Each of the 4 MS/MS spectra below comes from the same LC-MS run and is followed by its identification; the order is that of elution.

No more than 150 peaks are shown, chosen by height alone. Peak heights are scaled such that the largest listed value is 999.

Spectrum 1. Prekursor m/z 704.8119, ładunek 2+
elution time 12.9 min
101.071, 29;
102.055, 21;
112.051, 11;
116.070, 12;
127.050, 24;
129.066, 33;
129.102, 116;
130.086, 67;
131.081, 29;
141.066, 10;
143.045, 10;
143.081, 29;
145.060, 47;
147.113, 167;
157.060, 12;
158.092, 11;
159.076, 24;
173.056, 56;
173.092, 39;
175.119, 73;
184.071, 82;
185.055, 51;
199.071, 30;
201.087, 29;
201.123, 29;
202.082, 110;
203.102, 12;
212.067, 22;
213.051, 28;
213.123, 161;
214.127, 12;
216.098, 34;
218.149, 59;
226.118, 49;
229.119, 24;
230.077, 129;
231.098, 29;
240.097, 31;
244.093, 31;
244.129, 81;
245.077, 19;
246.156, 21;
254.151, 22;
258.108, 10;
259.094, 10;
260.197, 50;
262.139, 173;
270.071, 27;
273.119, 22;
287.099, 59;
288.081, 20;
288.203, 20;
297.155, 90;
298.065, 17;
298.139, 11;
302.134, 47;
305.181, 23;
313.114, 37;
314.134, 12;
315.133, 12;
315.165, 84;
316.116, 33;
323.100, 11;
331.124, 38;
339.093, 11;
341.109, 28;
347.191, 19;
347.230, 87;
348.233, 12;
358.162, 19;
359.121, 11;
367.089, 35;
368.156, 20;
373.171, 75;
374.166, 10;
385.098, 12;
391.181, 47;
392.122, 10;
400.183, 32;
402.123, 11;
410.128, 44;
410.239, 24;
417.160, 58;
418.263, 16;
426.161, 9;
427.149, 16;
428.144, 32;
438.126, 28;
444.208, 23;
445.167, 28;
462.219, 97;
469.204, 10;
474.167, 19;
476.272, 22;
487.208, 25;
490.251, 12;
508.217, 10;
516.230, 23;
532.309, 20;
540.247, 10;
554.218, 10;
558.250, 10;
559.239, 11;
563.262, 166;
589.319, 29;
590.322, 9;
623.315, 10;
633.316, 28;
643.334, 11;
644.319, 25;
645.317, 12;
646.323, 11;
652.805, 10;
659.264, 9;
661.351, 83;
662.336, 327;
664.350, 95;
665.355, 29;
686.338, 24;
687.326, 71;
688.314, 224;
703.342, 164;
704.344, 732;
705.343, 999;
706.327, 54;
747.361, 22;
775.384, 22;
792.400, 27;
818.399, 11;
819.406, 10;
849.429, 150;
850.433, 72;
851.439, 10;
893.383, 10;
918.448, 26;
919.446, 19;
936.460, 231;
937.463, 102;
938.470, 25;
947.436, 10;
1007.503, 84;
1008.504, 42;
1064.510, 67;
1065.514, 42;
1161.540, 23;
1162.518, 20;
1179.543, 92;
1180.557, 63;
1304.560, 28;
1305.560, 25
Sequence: NDN[Deamidated]GASGQTSESIK (confidence 99%)
Molecular formula: C54H89N17O27 | Calculated monoisotopic mass: 1407.6114 Da | Mass error: -1.5 ppm | Bond coverage: 11 of 13 | Protein match: SAFB-like transcription modulator (SLTM, Q9NWH9) | Protein positions: 528-541 | Stretches of unproven order: N1-D2, T9-S10
Matched peaks: 101.07 = Q immonium; 102.06 = E immonium; 129.10 = y1-18; 130.09 = y1-17; 147.11 = y1; 202.08 = a2; 212.07 = b2-18; 213.05 = b2-17; 216.10 = internal GAS; 230.08 = b2; 244.09 = internal N[Deamidated]GA; 260.20 = y2; 273.12 = internal SGQ; 288.08 = internal DN[Deamidated]G; 331.12 = internal N[Deamidated]GAS; 347.23 = y3; 348.23 = y3 M+1; 359.12 = internal DN[Deamidated]GA; 374.17 = internal SGQT; 385.10 = b4-17; 402.12 = b4; 476.27 = y4; 664.35 = y6; 665.36 = y6 M+1; 775.38 = y7-17; 792.40 = y7; 849.43 = y8; 850.43 = y8 M+1; 851.44 = y8 M+2; 918.45 = y9-18; 919.45 = y9-18 M+1; 936.46 = y9; 937.46 = y9 M+1; 938.47 = y9 M+2; 1007.50 = y10; 1008.50 = y10 M+1; 1064.51 = y11; 1065.51 = y11 M+1; 1161.54 = y12-18; 1162.52 = y12-17; 1179.54 = y12; 1180.56 = y12 M+1

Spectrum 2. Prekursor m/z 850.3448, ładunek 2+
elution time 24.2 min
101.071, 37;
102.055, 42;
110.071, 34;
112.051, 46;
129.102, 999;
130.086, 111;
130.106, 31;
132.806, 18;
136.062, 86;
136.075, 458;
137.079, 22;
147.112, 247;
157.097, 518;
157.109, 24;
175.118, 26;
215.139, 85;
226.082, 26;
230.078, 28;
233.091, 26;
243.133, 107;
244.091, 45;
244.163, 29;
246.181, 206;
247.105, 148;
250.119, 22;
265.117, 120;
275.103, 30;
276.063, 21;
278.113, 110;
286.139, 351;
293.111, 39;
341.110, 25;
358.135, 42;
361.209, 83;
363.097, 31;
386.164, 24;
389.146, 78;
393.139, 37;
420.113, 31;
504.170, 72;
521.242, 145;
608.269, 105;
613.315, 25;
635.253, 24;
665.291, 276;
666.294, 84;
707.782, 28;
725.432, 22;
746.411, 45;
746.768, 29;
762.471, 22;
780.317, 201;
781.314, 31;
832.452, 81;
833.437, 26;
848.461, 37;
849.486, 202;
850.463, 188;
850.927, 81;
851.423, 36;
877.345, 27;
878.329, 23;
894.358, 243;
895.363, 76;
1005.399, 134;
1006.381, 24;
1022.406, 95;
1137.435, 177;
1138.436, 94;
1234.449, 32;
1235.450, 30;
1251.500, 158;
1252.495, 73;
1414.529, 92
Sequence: [Carbamyl]-IEYNDQNDGSC[Carbamidomethyl]DVK (confidence 99%)
Molecular formula: C67H102N20O30S | Calculated monoisotopic mass: 1698.6791 Da | Mass error: -2.4 ppm | Bond coverage: 13 of 13 | Protein match: Filamin-B (FLNB, O75369) | Protein positions: 594-607 | Stretches of unproven order: none
Matched peaks: 101.07 = Q immonium; 102.06 = E immonium; 129.10 = a1; 130.09 = y1-17; 130.11 = a1 M+1; 136.08 = Y immonium; 137.08 = Y immonium M+1; 147.11 = y1; 157.10 = b1; 230.08 = internal ND; 244.09 = internal DQ; 246.18 = y2; 250.12 = internal YN-28; 265.12 = internal EY-28; 275.10 = internal EY-18; 276.06 = internal C[Carbamidomethyl]D; 278.11 = internal YN; 286.14 = b2; 293.11 = internal EY; 358.14 = internal NDQ; 361.21 = y3; 363.10 = internal SC[Carbamidomethyl]D; 393.14 = internal YND; 521.24 = y4; 608.27 = y5; 665.29 = y6; 666.29 = y6 M+1; 707.78 = y12(2+); 780.32 = y7; 781.31 = y7 M+1; 877.35 = y8-17; 894.36 = y8; 895.36 = y8 M+1; 1005.40 = y9-17; 1022.41 = y9; 1137.44 = y10; 1138.44 = y10 M+1; 1234.45 = y11-17; 1235.45 = y11-17 M+1; 1251.50 = y11; 1252.50 = y11 M+1; 1414.53 = y12

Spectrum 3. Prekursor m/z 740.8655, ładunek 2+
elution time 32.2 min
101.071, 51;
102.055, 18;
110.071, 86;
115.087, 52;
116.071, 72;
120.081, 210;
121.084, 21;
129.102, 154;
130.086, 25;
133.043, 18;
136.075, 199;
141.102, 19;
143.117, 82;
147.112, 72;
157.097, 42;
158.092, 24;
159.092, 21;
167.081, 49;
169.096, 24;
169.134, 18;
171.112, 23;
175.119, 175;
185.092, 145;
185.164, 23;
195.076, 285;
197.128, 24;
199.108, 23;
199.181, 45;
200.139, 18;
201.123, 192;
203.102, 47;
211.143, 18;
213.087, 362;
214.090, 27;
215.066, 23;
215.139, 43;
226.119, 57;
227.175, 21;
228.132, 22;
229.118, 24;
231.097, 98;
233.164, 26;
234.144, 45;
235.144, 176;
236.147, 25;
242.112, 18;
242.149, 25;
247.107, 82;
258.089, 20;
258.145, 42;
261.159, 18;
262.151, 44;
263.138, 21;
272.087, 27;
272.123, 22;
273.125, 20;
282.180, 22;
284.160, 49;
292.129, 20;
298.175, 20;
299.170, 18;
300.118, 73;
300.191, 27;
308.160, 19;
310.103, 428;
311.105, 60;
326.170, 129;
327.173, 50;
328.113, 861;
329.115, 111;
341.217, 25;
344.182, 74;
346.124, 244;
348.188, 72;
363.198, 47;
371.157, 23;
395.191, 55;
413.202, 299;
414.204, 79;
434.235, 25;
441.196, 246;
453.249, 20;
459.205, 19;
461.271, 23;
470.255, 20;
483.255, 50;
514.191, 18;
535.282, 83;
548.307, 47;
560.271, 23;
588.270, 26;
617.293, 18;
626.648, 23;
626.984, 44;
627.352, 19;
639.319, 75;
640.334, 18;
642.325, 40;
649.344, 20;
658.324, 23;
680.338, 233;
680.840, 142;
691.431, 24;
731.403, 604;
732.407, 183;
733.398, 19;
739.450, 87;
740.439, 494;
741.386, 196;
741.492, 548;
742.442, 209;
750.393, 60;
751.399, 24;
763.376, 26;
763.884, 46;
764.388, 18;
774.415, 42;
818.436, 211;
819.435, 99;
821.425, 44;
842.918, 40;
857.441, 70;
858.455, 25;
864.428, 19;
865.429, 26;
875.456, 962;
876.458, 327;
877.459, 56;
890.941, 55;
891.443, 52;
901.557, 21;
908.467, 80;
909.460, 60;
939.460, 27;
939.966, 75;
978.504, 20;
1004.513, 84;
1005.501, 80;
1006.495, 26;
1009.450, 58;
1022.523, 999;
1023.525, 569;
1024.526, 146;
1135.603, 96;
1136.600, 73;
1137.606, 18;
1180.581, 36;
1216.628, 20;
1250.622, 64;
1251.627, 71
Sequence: [Acetyl]-TSDIFGSPVTATSR (confidence 99%)
Molecular formula: C63H101N17O24 | Calculated monoisotopic mass: 1479.7205 Da | Mass error: -2.8 ppm | Bond coverage: 11 of 13 | Protein match: Jupiter microtubule associated homolog 2 (JPT2, Q9H910) | Protein positions: 91-104 | Stretches of unproven order: T1-S2, P8-V9
Matched peaks: 116.07 = a1; 120.08 = F immonium; 121.08 = F immonium M+1; 157.10 = internal SP-28; 158.09 = y1-17; 167.08 = internal SP-18; 169.13 = internal PV-28; 175.12 = y1; 185.09 = internal SP; 197.13 = internal PV; 201.12 = internal VT; 203.10 = a2; 213.09 = b2-18; 214.09 = b2-18 M+1; 229.12 = internal DI; 231.10 = b2; 233.16 = internal IF-28; 242.11 = internal GSP; 261.16 = internal IF; 262.15 = y2; 284.16 = internal SPV; 292.13 = internal FGS; 298.18 = internal PVT; 328.11 = b3-18; 329.12 = b3-18 M+1; 346.12 = b3; 363.20 = y3; 434.24 = y4; 441.20 = b4-18; 459.21 = b4; 535.28 = y5; 588.27 = b5-18; 731.40 = y7; 732.41 = y7 M+1; 818.44 = y8; 819.44 = y8 M+1; 857.44 = y9-18; 875.46 = y9; 876.46 = y9 M+1; 877.46 = y9 M+2; 1004.51 = y10-18; 1005.50 = y10-17; 1022.52 = y10; 1023.53 = y10 M+1; 1024.53 = y10 M+2; 1135.60 = y11; 1136.60 = y11 M+1; 1137.61 = y11 M+2

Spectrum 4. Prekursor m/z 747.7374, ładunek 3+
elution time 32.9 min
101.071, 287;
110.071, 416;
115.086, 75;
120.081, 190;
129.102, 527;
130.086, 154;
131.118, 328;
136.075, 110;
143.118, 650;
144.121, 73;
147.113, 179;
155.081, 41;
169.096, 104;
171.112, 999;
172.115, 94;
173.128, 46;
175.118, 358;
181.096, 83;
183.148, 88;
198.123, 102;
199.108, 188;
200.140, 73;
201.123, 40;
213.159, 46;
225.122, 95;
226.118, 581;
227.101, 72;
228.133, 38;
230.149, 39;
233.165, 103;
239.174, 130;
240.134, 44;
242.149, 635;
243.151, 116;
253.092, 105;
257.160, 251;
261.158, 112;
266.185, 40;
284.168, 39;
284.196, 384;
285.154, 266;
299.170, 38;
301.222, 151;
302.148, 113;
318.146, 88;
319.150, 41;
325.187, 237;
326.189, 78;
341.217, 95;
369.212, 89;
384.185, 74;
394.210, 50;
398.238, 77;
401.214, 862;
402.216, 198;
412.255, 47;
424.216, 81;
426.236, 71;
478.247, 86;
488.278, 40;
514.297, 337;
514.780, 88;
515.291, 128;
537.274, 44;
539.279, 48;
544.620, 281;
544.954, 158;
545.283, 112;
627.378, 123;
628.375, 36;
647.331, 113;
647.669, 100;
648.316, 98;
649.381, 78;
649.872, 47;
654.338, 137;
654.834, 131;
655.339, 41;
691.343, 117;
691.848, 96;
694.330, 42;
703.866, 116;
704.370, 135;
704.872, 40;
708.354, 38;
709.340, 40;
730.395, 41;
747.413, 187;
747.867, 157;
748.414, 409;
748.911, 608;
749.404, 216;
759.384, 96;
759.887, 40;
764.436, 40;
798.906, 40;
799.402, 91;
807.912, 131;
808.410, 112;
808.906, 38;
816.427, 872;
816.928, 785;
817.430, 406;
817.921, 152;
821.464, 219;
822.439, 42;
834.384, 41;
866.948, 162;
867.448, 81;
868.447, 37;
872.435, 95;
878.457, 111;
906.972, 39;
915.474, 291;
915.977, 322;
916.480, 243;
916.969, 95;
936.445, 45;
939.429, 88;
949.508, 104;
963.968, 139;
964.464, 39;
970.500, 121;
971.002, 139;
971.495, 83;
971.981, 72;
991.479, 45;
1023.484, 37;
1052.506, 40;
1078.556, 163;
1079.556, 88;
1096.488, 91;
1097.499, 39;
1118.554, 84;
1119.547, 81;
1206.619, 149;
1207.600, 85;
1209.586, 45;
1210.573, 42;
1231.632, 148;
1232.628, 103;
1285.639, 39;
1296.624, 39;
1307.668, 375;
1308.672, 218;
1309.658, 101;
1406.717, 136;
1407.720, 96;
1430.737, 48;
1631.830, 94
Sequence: AVLQPTPQVTQEQGHLLPER (confidence 99%)
Molecular formula: C98H161N29O31 | Calculated monoisotopic mass: 2240.1913 Da | Mass error: -0.4 ppm | Bond coverage: 16 of 19 | Protein match: Pinin (PNN, Q9H307) | Protein positions: 508-527 | Stretches of unproven order: A1-V2, P7-Q8, P18-E19
Matched peaks: 101.07 = Q immonium; 110.07 = H immonium; 143.12 = a2; 144.12 = a2 M+1; 171.11 = b2; 172.12 = b2 M+1; 173.13 = internal VT-28; 175.12 = y1; 181.10 = internal PT-18; 198.12 = internal QP-28; 199.11 = internal PT; 200.14 = internal QV-28; 201.12 = internal VT; 213.16 = internal VL; 226.12 = internal QP; 227.10 = internal PE; 228.13 = internal QV; 242.15 = internal LQ; 243.15 = internal LQ M+1; 266.19 = b3-18; 284.20 = b3; 325.19 = internal PQV; 326.19 = internal PQV M+1; 341.22 = internal VLQ; 384.19 = y3-17; 401.21 = y3; 402.22 = y3 M+1; 412.26 = b4; 424.22 = internal QPTP; 426.24 = internal TPQV; 514.30 = y4; 627.38 = y5; 654.34 = y11(2+); 654.83 = y11(2+) M+1; 655.34 = y11(2+) M+2; 703.87 = y12(2+); 704.37 = y12(2+) M+1; 704.87 = y12(2+) M+2; 759.38 = y13-17(2+); 759.89 = y13-17(2+) M+1; 764.44 = y6; 798.91 = b15-18(2+); 799.40 = b15-17(2+); 807.91 = b15(2+); 808.41 = b15(2+) M+1; 808.91 = b15(2+) M+2; 816.43 = y14(2+); 816.93 = y14(2+) M+1; 817.43 = y14(2+) M+2; 821.46 = y7; 866.95 = y15(2+); 867.45 = y15(2+) M+1; 906.97 = y16-17(2+); 915.47 = y16(2+); 915.98 = y16(2+) M+1; 916.48 = y16(2+) M+2; 949.51 = y8; 970.50 = y17-18(2+); 971.00 = y17-18(2+) M+1; 971.50 = y17-18(2+) M+2; 1078.56 = y9; 1079.56 = y9 M+1; 1206.62 = y10; 1307.67 = y11; 1308.67 = y11 M+1; 1406.72 = y12; 1407.72 = y12 M+1; 1631.83 = y14

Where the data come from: The biological source of the sample is Homo sapiens. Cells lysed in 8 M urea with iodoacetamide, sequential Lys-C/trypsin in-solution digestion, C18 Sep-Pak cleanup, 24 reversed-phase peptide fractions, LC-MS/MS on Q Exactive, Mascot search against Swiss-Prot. Recorded for this sample: run type: fraction series; strain: MHCC97H; material: cells; health: hepatocellular carcinoma; method: Q Exactive, data-dependent LC-MS/MS. Fragmentation | HCD.